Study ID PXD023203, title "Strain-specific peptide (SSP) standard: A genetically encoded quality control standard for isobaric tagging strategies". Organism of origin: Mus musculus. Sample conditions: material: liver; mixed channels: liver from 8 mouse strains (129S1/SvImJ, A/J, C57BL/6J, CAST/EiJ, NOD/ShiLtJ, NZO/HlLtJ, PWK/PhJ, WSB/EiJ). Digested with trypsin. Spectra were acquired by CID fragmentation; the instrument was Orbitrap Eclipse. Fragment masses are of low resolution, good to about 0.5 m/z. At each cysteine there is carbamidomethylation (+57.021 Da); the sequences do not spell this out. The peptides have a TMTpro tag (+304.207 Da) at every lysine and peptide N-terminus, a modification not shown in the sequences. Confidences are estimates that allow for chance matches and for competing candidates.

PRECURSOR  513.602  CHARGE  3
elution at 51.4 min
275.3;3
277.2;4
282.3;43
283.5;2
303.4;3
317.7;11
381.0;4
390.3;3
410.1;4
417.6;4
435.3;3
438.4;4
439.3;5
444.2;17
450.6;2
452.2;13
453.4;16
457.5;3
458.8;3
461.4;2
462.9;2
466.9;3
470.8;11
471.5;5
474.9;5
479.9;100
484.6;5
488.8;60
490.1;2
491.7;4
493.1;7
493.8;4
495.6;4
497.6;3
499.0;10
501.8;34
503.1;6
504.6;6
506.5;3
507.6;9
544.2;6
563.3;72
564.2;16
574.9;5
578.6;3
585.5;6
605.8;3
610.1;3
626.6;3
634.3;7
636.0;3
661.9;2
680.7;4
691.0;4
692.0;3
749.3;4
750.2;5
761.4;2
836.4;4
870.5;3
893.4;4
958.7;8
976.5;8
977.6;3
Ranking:
1. FPPDGSAPYGAR - almost certain
PTMs: only the fixed ones
Formula: C64[13C]7H104N16[15N]2O20
Intensity explained: 62%
Protein: Fructose-1,6-bisphosphatase 1 (Fbp1, Q9QXD6)
Residues: 233-244
Assigned peaks: {"563.3": "y5", "282.3": "y5++", "634.3": "y6", "317.7": "y6++", "893.4": "y9", "452.2": "b1", "453.4": "b6++", "976.5": "b7", "488.8": "b7++", "444.2": "b6-H2O++", "479.9": "b7-H2O++", "507.6": "precursor-H2O+++", "564.2": "y5 iso1", "977.6": "b7 iso1"}